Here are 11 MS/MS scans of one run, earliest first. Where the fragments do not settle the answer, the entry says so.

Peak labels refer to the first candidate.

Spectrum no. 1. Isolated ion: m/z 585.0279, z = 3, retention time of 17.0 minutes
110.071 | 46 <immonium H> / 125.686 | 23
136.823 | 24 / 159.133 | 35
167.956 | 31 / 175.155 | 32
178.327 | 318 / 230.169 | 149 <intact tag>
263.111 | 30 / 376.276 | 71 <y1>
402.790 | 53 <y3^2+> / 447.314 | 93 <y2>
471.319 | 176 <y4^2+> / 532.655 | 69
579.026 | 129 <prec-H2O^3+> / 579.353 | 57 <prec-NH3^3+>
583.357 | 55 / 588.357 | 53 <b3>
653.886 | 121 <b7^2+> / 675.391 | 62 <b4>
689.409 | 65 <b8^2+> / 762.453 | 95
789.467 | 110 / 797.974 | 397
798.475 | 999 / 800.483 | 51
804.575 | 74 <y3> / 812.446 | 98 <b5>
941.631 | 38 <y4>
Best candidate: [+229.1629]-KTESHHK[+229.1629]AK[+229.1629] [0.50] / K[+229.1629]TESHHK[+229.1629]AK[+229.1629] [0.40]

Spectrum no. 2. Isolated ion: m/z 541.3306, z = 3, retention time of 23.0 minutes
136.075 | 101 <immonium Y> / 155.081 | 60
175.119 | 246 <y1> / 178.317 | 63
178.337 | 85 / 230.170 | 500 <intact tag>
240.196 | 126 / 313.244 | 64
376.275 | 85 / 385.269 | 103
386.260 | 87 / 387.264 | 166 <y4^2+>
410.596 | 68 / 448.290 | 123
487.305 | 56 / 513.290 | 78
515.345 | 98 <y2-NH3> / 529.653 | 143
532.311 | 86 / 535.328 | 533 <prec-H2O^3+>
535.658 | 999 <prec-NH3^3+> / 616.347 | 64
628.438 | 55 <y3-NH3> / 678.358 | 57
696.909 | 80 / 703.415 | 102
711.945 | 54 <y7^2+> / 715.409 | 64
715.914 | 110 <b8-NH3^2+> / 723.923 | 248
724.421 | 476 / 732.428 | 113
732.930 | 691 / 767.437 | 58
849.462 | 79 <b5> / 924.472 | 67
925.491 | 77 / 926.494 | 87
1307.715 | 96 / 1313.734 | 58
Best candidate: QAYK[+229.1629]EQIK[+229.1629]R [0.30]

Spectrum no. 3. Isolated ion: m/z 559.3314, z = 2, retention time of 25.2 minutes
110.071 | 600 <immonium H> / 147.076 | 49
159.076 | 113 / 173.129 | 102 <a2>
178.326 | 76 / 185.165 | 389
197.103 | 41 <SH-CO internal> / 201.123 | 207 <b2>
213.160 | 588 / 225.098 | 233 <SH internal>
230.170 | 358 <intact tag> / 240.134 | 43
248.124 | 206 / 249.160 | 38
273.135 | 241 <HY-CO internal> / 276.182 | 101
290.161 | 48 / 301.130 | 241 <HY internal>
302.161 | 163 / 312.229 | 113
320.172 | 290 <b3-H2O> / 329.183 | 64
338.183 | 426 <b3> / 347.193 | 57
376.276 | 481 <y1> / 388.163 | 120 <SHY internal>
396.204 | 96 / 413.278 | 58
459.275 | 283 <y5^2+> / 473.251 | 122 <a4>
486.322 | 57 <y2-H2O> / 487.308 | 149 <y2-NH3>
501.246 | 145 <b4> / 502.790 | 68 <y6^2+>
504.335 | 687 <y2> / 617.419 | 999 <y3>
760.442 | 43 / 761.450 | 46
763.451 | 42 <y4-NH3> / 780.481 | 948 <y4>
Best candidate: LSHYLQK[+229.1629] [0.99]
Calculated monoisotopic mass: 1116.6494 Da | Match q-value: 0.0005 | Species: Homo sapiens

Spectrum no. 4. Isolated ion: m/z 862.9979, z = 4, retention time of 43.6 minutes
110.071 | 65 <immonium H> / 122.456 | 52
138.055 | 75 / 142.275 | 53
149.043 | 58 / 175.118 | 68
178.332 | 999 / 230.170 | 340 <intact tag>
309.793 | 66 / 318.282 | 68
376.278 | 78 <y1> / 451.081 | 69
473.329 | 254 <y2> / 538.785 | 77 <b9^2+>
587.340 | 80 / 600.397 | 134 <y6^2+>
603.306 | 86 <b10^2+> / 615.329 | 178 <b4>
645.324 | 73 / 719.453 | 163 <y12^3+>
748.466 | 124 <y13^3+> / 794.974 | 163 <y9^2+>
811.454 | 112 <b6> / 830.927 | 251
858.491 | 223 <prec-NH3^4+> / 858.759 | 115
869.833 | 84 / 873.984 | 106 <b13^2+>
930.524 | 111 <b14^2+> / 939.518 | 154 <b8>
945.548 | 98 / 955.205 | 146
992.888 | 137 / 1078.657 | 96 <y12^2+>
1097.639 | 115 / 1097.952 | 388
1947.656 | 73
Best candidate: [+229.1629]-AQGEPVAGHESPK[+229.1629]IPYEK[+229.1629]QQLPK[+229.1629] as its M+1 isotope [0.99]
Calculated monoisotopic mass: 3446.9697 Da | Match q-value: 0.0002 | Species: Homo sapiens

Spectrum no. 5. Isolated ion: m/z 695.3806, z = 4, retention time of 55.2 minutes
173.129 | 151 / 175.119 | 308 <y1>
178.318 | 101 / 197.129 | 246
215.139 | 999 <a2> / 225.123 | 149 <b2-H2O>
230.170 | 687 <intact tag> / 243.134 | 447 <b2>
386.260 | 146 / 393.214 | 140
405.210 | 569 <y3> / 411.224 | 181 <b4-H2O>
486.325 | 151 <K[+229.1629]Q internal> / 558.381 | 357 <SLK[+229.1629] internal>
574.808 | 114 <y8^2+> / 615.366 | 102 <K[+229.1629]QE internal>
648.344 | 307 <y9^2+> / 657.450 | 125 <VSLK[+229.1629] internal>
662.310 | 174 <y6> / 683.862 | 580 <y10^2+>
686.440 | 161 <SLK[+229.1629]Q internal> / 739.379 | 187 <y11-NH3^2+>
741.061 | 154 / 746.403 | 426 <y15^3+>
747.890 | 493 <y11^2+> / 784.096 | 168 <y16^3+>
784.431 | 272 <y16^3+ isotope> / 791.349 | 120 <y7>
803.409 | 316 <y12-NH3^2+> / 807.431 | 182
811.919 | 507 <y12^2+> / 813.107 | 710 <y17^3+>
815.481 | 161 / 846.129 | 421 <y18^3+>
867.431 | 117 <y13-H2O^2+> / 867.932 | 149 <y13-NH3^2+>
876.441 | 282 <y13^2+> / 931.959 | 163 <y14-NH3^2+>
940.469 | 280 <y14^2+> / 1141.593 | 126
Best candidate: ELVSLK[+229.1629]QEQQAFK[+229.1629]EAADTER [0.99]
Calculated monoisotopic mass: 2777.4965 Da | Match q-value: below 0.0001 | Species: Homo sapiens

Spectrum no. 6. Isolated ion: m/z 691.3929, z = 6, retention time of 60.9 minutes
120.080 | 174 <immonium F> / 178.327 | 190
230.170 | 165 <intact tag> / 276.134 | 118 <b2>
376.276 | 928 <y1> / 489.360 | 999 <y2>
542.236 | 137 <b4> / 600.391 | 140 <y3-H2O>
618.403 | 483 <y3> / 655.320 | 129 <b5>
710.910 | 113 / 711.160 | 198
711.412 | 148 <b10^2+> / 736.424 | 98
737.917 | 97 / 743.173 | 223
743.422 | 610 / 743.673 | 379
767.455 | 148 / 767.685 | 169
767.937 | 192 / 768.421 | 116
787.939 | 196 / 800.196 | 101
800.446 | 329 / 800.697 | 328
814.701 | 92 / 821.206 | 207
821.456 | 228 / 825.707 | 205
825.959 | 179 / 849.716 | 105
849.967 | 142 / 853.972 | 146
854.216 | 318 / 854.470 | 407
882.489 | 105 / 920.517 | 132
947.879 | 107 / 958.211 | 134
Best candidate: FQEHIIQAPK[+229.1629]PVEAIK[+229.1629]RPSPDEPMTNLELK[+229.1629] [0.60]

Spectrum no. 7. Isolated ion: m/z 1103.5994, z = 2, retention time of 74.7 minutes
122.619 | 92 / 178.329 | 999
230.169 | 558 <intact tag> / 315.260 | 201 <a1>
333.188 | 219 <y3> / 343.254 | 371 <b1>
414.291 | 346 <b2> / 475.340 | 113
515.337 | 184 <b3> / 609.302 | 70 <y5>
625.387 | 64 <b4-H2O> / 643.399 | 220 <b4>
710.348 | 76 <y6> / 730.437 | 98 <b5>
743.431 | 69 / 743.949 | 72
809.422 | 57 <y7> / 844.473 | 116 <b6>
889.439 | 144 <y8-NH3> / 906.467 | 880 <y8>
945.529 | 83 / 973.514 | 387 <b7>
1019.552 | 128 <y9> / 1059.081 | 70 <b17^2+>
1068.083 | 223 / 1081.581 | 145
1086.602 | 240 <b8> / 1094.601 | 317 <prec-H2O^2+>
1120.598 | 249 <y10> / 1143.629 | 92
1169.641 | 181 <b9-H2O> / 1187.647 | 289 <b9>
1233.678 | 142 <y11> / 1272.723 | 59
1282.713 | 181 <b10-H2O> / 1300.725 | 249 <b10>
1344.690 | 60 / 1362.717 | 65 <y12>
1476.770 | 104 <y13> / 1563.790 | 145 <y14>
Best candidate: [+229.1629]-LATQSNEITIPVTFESRA [0.99]
Calculated monoisotopic mass: 2205.1844 Da | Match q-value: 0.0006 | Species: Homo sapiens

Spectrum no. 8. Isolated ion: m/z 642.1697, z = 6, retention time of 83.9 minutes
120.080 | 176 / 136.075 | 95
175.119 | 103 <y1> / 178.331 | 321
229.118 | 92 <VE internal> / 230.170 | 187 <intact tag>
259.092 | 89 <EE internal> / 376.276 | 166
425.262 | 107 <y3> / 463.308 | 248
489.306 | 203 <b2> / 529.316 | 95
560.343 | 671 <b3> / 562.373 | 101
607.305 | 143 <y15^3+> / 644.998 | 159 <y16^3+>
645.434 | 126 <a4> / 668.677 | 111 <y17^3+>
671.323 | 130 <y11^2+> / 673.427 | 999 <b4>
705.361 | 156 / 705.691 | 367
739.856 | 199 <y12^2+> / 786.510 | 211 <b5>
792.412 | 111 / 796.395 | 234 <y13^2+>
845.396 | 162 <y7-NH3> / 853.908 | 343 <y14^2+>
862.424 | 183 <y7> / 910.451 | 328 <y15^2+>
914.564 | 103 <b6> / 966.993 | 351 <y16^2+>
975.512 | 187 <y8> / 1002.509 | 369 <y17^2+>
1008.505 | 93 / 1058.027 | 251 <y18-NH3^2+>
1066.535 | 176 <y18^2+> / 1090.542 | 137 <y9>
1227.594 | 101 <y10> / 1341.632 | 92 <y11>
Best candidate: K[+229.1629]MALIQMGSVEEAVQALIDLHNHDLGENHHLR [0.99]
Calculated monoisotopic mass: 3846.9824 Da | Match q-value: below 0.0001 | Species: Homo sapiens

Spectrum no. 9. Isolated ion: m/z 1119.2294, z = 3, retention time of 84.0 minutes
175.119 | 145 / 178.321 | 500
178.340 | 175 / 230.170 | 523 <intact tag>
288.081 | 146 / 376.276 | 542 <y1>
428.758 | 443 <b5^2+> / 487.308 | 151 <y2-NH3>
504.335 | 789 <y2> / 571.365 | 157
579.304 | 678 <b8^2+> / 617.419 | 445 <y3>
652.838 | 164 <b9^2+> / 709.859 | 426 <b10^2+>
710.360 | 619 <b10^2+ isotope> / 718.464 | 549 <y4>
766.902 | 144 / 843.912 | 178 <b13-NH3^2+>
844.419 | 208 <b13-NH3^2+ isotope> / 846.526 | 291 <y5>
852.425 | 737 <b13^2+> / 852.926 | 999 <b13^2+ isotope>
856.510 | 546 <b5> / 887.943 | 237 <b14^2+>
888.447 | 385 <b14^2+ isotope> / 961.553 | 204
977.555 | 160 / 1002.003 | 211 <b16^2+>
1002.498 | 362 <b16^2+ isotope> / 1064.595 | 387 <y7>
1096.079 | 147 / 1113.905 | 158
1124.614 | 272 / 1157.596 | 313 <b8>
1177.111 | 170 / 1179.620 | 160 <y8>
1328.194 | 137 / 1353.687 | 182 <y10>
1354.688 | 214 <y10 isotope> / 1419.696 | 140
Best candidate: [+229.1629]-RLLEDGEDFNLGDALDSSN[+0.9840]SMQTIQK[+229.1629] [0.98]
Calculated monoisotopic mass: 3354.6655 Da | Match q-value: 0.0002 | Species: Homo sapiens

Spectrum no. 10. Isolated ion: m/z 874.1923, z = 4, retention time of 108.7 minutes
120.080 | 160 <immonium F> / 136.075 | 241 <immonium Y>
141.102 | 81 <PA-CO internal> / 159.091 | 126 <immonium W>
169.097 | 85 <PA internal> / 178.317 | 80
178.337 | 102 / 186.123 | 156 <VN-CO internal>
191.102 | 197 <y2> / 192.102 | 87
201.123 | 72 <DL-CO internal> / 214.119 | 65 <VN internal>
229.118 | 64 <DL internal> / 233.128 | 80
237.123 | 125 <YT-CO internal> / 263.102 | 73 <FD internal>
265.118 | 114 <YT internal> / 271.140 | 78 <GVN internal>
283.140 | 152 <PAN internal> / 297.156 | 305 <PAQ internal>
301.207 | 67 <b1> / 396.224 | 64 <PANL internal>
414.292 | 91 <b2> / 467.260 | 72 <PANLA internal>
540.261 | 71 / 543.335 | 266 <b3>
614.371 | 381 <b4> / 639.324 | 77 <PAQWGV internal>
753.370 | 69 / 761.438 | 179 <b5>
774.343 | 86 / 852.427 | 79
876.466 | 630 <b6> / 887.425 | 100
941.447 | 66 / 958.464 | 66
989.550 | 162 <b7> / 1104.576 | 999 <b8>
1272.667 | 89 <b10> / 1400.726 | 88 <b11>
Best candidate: [+229.1629]-ALEAFDLDPAQWGVNVQPYSGSPANLAVYTA [0.90]
Calculated monoisotopic mass: 3492.7404 Da | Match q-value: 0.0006 | Species: Homo sapiens

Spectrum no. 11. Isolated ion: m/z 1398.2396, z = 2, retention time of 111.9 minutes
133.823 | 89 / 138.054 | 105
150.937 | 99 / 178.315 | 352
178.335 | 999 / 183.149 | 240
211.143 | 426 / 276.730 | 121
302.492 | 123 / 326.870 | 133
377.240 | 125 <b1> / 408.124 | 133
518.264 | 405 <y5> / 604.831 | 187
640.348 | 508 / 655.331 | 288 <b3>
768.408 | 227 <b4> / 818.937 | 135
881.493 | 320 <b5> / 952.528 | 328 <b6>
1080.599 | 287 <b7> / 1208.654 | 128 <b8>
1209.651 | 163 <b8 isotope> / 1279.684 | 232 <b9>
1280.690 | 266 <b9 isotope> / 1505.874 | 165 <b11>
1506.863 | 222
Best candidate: [+229.1629]-FYDLLAQQAILSLESEQVPLMSA [0.90]
Calculated monoisotopic mass: 2794.4666 Da | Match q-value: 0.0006 | Species: Homo sapiens

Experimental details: Species of origin: Homo sapiens. The study tests whether reduced nicotinamide mononucleotide (NMNH) raises NAD+ and NADH more strongly than NMN and how it affects glycolysis, the TCA cycle and cell growth. Proteomics of human cultured cells treated with NMNH or control used TMT sixplex labelling, so each run holds a mix of conditions, apparently split into HPLC fractions. Experimental condition: material: cultured cells. Digestion enzyme: trypsin. Instrument: Orbitrap Fusion Lumos (fragmentation by HCD).